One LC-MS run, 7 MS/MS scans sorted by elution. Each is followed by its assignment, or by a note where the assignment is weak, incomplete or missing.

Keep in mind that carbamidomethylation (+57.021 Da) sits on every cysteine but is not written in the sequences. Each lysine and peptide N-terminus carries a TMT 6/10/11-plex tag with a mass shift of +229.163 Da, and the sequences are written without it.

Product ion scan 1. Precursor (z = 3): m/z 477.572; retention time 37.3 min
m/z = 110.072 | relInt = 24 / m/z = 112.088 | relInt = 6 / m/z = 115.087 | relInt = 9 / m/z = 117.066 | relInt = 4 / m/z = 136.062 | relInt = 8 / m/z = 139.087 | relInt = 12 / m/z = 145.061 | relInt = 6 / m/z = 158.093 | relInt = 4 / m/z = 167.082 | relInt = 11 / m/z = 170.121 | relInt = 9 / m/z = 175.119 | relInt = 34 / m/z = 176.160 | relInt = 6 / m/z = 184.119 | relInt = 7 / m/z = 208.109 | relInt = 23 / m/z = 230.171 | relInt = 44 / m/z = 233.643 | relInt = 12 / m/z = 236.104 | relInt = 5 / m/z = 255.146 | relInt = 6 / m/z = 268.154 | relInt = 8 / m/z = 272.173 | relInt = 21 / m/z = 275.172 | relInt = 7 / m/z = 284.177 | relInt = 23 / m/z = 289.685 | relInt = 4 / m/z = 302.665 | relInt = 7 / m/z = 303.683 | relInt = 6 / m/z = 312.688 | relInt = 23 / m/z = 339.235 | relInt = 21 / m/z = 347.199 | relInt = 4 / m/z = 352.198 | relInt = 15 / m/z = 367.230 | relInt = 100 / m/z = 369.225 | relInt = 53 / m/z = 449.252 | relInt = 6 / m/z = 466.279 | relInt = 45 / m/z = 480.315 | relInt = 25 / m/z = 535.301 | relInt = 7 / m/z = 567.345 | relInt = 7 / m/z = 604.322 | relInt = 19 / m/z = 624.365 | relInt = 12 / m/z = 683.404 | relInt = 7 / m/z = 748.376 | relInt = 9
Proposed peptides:
* HLSGSSS(+79.97)PPPR 95%
Calculated monoisotopic mass: 1429.6918 Da; Measured neutral mass: 1429.694 Da
Ions assigned: y1 (175.119), y2 (272.173), y3 (369.225), y4 (466.279), y4++ (233.643), b1 (367.230), b1++ (184.119), b2 (480.315), b3 (567.345), b3++ (284.177), b4 (624.365), b4++ (312.688), y1-NH3 (158.093), y2-NH3 (255.146), y3-NH3 (352.198), y4-NH3 (449.252), y5-H3PO4 (535.301), y5-H3PO4++ (268.154), b3-H2O++ (275.172), b4-H2O++ (303.683), b5-H2O++ (347.199), a1 (339.235), SG-CO internal (117.066), SG internal (145.061), imm(H) (110.072), imm(R-NH3) (112.088), tag ion (230.171)

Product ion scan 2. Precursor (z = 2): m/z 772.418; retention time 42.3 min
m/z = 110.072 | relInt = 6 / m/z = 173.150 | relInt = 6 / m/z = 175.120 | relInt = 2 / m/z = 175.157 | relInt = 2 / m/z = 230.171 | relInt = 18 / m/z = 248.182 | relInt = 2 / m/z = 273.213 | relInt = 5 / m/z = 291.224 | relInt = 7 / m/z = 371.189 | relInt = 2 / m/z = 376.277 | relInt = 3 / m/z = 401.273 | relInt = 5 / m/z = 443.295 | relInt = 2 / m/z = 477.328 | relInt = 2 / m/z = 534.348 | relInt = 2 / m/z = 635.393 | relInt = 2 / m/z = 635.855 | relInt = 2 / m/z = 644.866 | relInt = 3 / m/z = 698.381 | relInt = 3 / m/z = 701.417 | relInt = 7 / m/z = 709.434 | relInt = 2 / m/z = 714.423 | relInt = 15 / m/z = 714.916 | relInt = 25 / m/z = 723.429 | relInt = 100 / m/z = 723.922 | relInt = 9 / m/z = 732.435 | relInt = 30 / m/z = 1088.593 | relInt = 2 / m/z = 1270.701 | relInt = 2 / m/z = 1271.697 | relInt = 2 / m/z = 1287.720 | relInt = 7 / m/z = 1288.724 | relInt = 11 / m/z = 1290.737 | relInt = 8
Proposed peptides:
* GREGS(+79.97)LTGTK 95%
Calculated monoisotopic mass: 1542.8173 Da; Measured neutral mass: 1542.821 Da
Ions assigned: y1 (376.277), y2 (477.328), y3 (534.348), y4 (635.393), b2 (443.295), b5-H3PO4 (698.381), p-H3PO4++ (723.429), tag ion (230.171)

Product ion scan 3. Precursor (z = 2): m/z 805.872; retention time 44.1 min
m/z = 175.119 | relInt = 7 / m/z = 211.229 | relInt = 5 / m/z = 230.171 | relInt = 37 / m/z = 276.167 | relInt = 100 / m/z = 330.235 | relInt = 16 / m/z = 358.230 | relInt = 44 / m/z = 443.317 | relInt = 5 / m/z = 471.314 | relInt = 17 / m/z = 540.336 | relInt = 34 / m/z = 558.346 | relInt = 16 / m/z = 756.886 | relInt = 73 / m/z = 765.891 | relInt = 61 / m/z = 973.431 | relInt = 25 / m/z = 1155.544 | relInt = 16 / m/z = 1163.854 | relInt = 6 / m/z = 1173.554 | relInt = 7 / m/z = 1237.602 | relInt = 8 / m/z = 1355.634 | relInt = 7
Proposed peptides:
* QLS(+79.97)PNGGQEDTR 90%
Calculated monoisotopic mass: 1609.7300 Da; Measured neutral mass: 1609.729 Da
Ions assigned: y1 (175.119), y2 (276.167), y9 (973.431), b1 (358.230), b2 (471.314), y11-H3PO4 (1155.544), b3-H3PO4 (540.336), b10-H3PO4 (1237.602), a1 (330.235), a2 (443.317), p-H3PO4++ (756.886), tag ion (230.171)

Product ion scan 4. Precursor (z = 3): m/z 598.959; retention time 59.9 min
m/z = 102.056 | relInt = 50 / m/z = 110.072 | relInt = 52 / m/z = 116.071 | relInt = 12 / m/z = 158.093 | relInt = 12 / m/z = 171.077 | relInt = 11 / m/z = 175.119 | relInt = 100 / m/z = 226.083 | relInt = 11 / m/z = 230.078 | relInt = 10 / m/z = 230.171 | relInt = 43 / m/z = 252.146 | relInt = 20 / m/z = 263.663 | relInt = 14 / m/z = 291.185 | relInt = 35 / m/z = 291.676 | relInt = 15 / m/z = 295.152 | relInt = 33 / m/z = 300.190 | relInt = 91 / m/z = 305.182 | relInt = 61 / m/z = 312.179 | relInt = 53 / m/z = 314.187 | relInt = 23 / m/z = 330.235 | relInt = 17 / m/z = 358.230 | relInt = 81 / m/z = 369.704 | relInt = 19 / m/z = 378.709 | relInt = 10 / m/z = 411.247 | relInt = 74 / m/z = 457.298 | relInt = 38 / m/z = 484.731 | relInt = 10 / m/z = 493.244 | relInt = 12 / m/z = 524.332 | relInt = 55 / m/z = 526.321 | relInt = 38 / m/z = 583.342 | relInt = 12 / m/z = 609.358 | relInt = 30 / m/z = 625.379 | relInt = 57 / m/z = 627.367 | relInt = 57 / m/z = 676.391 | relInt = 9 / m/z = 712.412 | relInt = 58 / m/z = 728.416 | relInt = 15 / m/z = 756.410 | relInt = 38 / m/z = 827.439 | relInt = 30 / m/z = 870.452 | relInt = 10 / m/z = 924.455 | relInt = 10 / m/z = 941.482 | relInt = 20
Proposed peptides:
* QVS(+79.97)TENDSTLVHR 95%
* QVST(+79.97)ENDSTLVHR 5%
Positional isomers that this scan does not fully resolve.
Calculated monoisotopic mass: 1793.8512 Da; Measured neutral mass: 1793.855 Da
Ions assigned (best match): y1 (175.119), y2 (312.179), y3 (411.247), y4 (524.332), y5 (625.379), y6 (712.412), y7 (827.439), y8 (941.482), b1 (358.230), b2 (457.298), y1-NH3 (158.093), y2-NH3 (295.152), y8-NH3 (924.455), b3-H3PO4 (526.321), b4-H3PO4 (627.367), b5-H3PO4 (756.410), b6-H3PO4 (870.452), a1 (330.235), ND internal (230.078), imm(E) (102.056), imm(H) (110.072), tag ion (230.171)

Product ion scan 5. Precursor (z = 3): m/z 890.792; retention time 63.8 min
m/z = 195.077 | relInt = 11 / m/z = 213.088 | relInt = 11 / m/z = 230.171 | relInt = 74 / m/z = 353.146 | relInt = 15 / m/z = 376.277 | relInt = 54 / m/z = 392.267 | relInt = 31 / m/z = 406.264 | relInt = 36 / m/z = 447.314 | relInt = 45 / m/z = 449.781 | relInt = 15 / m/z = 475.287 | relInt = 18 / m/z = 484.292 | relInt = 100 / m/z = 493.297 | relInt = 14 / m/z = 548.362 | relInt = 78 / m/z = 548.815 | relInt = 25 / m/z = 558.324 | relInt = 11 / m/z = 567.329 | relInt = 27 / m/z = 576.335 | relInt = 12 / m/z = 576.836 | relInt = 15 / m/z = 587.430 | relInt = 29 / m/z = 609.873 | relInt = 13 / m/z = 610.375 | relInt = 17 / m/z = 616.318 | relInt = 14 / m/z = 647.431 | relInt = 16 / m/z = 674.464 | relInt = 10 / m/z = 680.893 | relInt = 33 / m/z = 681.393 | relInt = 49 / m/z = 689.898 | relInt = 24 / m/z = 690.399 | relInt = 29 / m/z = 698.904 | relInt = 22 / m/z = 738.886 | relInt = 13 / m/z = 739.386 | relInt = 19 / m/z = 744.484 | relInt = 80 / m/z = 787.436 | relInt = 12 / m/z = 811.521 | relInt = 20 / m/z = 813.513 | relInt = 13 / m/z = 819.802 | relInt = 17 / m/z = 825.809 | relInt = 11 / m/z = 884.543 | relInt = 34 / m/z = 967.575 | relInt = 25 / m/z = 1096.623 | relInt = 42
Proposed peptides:
* KSHSS(+79.97)PSLNPDAS(+79.97)PVTAK 90%
* KSHSSPS(+79.97)LNPDAS(+79.97)PVTAK 5%
Positional isomers that this scan does not fully resolve.
Calculated monoisotopic mass: 2669.3435 Da; Measured neutral mass: 2669.354 Da
Ions assigned (best match): y1 (376.277), y2 (447.314), y3 (548.362), y4 (647.431), y5 (744.484), b1 (587.430), b2 (674.464), b3 (811.521), b3++ (406.264), b4++ (449.781), b9++ (738.886), y6-H3PO4 (813.513), y7-H3PO4 (884.543), y9-H3PO4 (1096.623), y9-H3PO4++ (548.815), b5-H3PO4 (967.575), b5-H3PO4++ (484.292), b7-H3PO4++ (576.335), b7-H2O++ (616.318), b9-H3PO4++ (689.898), PD internal (213.088), tag ion (230.171), b7-H3PO4++ M+1 (576.836), b9-H3PO4++ M+1 (690.399), b9++ M+1 (739.386)

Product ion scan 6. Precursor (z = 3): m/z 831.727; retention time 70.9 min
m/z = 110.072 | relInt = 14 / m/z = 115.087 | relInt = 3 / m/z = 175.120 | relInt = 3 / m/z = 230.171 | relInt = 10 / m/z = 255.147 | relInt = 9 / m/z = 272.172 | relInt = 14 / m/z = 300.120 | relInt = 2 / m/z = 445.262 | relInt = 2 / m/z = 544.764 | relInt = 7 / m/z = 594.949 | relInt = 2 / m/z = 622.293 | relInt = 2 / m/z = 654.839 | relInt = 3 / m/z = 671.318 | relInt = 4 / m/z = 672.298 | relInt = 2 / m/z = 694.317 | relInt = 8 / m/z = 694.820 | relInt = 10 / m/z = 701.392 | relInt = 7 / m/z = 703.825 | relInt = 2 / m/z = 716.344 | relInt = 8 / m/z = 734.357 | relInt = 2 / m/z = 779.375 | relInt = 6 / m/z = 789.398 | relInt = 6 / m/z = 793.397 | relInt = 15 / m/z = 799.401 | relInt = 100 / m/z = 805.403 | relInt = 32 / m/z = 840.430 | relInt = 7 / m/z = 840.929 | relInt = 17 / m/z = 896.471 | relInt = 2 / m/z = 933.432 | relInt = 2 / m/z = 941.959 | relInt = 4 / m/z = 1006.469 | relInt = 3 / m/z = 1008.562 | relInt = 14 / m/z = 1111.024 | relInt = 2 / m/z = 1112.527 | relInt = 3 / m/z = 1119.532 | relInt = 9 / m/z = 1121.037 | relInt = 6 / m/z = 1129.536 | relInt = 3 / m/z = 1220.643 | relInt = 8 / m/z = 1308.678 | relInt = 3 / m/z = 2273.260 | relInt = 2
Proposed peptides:
* TNSS(+79.97)DSERSPDLGHSTQIPR 40%
* TNS(+79.97)SDSERSPDLGHSTQIPR 35%
* TNSSDS(+79.97)ERSPDLGHSTQIPR 15%
Positional isomers that this scan does not fully resolve.
Measured neutral mass: 2492.159 Da
Ions assigned (best match): y1 (175.120), y2 (272.172), y6 (701.392), y9 (1008.562), y11 (1220.643), y15++ (840.430), b2 (445.262), y2-NH3 (255.147), b5-H3PO4 (716.344), b8-H3PO4++ (544.764), b11-H3PO4++ (694.317), b13-H3PO4++ (779.375), SPD internal (300.120), imm(H) (110.072), tag ion (230.171), b11-H3PO4++ M+1 (694.820)

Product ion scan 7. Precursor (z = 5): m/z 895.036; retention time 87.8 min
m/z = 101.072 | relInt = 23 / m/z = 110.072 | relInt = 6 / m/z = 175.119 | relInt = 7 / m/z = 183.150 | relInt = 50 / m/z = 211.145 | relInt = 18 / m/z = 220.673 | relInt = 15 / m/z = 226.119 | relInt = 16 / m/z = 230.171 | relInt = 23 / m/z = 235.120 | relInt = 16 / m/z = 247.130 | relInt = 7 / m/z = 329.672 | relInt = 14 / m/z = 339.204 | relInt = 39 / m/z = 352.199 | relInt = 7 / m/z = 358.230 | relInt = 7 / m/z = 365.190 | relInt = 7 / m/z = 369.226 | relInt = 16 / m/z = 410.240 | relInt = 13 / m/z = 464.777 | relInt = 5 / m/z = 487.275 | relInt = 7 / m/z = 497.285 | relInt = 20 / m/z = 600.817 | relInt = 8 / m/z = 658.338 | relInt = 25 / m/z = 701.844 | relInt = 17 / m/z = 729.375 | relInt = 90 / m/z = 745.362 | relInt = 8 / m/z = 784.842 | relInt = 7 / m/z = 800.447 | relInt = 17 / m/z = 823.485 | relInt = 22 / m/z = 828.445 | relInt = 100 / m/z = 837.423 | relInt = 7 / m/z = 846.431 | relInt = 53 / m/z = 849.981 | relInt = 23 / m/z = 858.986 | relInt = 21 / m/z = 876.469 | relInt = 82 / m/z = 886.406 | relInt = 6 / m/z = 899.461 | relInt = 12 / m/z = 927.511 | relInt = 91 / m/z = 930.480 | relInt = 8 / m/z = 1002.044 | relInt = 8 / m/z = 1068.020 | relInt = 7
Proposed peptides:
* QENGAVVPLQAGDGEEGPAPQPHS(+79.97)PPSTKT(+79.97)PPANGAPPR 55%
* QENGAVVPLQAGDGEEGPAPQPHS(+79.97)PPS(+79.97)TKTPPANGAPPR 20%
* QENGAVVPLQAGDGEEGPAPQPHS(+79.97)PPST(+79.97)KTPPANGAPPR 15%
Positional isomers that this scan does not fully resolve.
Measured neutral mass: 4470.144 Da
Ions assigned (best match): y1 (175.119), y3 (369.226), y5 (497.285), y9 (876.469), b1 (358.230), b2 (487.275), b4 (658.338), b5 (729.375), b6 (828.445), b7 (927.511), y3-NH3 (352.199), y15-H3PO4++ (849.981), a6 (800.447), PL-CO internal (183.150), PL internal (211.145), PQ internal (226.119), PH internal (235.120), PLQ internal (339.204), PLQA internal (410.240), imm(Q) (101.072), imm(H) (110.072), tag ion (230.171)

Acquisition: The sample was obtained from Mus musculus. The sample was digested using trypsin. Fragmentation by HCD.